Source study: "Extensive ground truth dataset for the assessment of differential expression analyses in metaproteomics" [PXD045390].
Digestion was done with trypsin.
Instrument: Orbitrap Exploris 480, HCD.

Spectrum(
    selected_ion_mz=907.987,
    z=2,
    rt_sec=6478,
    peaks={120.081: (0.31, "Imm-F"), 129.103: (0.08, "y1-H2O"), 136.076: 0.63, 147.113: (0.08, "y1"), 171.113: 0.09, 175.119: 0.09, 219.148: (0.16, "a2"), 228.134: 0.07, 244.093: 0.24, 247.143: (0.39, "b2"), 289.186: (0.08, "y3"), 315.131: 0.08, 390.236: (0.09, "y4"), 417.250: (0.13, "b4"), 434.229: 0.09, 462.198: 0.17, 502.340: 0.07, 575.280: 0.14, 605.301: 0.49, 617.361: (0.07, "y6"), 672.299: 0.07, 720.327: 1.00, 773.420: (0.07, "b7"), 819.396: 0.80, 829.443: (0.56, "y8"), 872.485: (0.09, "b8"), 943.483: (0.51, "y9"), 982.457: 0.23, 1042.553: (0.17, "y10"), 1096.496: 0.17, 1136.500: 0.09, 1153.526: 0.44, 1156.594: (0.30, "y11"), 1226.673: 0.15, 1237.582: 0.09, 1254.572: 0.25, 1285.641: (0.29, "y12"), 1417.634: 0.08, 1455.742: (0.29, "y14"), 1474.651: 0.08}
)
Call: VFIGLENVNPDNLTAAK
Certainty: 99%
Neutral mass: 1813.959 Da | Order taken from the database: V1-F2, P10-D11, N12-L13
Looks chimeric with: GDAFALNMDDPTGYTGNYVDGNSATR, charge 3, m/z 908.06; its peaks: 175.119 is y1; 244.093 is b3; 462.198 is b5; 575.280 is b6; 605.301 is y6; 720.327 is y7; 819.396 is y8; 982.457 is y9; 1096.496 is y10; 1153.526 is y11; 1254.572 is y12; 1417.634 is y13; 1474.651 is y14